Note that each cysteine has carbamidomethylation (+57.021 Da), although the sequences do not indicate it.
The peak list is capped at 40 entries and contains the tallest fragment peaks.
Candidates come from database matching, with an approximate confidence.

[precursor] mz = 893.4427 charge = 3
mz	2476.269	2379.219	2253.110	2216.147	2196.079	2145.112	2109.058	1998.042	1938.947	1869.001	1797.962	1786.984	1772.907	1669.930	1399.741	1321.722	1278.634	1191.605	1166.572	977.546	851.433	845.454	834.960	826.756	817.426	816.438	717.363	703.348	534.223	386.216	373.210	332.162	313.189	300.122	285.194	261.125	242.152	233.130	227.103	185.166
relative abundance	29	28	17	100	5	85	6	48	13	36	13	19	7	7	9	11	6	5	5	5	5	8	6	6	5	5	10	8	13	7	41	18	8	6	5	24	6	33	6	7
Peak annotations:
m/z 373.210: y3 +PEK
m/z 703.348: y6 +CGL
m/z 816.438: y7 +I
m/z 1399.741: y13
m/z 834.960: y15++ +LR
m/z 1797.962: y16 +E
m/z 1869.001: y17 +A
m/z 1998.042: y18 +E
m/z 2145.112: y19 +F
m/z 2216.147: y20 +A
m/z 2379.219: y21 +Y
m/z 2476.269: y22 +P
m/z 300.122: b3 +SDP
m/z 534.223: b5 +YA
m/z 227.103: int. PE
m/z 233.130: int. PY-CO
m/z 261.125: int. PY
m/z 332.162: int. PYA
Proposed peptides:
* SDPYAFEAELRPNTASLICGLPEK: 0.99
Modified residues: only the fixed ones | Elemental formula: C118H184N30O39S | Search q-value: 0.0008 | From protein: 1,4-alpha-glucan branching enzyme GlgB (glgB, A0A7H8UBW2) | Location: 203-226 | Protein's organism: Enterobacter cloacae

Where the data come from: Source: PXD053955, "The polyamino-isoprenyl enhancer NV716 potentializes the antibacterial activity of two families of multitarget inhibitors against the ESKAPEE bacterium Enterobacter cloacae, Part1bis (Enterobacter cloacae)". Species sampled: Enterobacter cloacae. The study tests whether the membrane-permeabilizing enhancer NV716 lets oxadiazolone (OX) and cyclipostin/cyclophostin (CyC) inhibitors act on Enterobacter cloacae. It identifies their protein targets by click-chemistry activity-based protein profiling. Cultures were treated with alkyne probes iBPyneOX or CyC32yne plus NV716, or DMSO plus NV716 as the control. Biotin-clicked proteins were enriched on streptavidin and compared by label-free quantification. Sample details: strain: ATCC 23355; material: cell lysate; extract: streptavidin enrichment of click-labelled proteins. Protease used: trypsin. These spectra were measured on Q Exactive Plus. These are deconvoluted peaks, so an ion of higher charge, the precursor included, can appear at its 1+ m/z.